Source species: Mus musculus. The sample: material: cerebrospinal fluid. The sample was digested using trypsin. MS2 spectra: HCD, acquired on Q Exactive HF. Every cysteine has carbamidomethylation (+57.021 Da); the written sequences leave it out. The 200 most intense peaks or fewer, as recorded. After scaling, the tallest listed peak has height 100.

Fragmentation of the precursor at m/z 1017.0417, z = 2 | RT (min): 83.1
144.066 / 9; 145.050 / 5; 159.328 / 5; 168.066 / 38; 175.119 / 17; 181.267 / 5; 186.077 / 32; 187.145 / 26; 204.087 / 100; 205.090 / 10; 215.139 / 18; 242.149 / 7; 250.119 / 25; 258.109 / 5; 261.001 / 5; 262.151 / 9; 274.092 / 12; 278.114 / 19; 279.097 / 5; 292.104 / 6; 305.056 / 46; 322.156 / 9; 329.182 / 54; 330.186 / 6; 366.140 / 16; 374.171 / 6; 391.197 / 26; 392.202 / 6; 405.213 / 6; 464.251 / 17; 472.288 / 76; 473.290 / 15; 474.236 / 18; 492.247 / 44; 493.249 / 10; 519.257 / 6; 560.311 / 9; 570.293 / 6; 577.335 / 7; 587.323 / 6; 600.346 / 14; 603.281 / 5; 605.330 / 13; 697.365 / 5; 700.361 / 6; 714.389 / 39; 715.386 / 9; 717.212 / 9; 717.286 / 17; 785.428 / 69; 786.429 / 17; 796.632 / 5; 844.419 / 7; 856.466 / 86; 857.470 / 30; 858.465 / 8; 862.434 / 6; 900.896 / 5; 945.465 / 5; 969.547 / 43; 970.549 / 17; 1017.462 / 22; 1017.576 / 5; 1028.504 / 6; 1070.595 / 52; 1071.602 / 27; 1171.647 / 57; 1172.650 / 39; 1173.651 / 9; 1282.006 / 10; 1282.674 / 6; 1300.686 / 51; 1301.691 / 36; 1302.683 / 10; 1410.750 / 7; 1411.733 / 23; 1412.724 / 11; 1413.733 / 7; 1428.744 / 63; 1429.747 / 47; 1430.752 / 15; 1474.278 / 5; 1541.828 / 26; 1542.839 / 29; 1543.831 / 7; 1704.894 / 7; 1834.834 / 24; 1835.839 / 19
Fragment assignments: 175.119 is y1 +R; 262.151 is y2 +S; 472.288 is y4 +PL; 600.346 is y5 +Q; 714.389 is y6 +N; 785.428 is y7 +A; 856.466 is y8 +A; 969.547 is y9 +L; 1070.595 is y10 +T; 1171.647 is y11 +T; 1300.686 is y12 +E; 1428.744 is y13 +Q; 1541.828 is y14 +L; 1704.894 is y15 +Y; 215.139 is b2 +TI; 329.182 is b3 +N; 492.247 is b4 +Y; 605.330 is b5 +L; 862.434 is b7 +QE; 697.365 is y6-NH3; 1282.674 is y12-H2O; 474.236 is b4-H2O; 587.323 is b5-H2O; 844.419 is b7-H2O; 945.465 is b8-H2O; 187.145 is a2; 464.251 is a4; 577.335 is a5; 242.149 is int(LQ); 250.119 is int(NY-CO); 258.109 is int(QE); 278.114 is int(NY); 391.197 is int(INY); 405.213 is int(YLQ); 519.257 is int(NYLQ); 330.186 is b3 isotope; 392.202 is int(INY) isotope; 473.290 is y4 isotope; 493.249 is b4 isotope; 715.386 is y6 isotope; 786.429 is y7 isotope; 857.470 is y8 isotope; 970.549 is y9 isotope; 1071.602 is y10 isotope; 1172.650 is y11 isotope; 1173.651 is y11 2nd isotope; 1301.691 is y12 isotope; 1429.747 is y13 isotope; 1430.752 is y13 2nd isotope; 1542.839 is y14 isotope; 1543.831 is y14 2nd isotope
Possible sequences:
- TINYLQETTLAANQPLSR | high
Molecular formula: C88H145N25O30
Theoretical neutral mass: 2032.0589 Da
Backbone bonds with an ion: 15 of 17
Peptide ends: one end was not made by the enzyme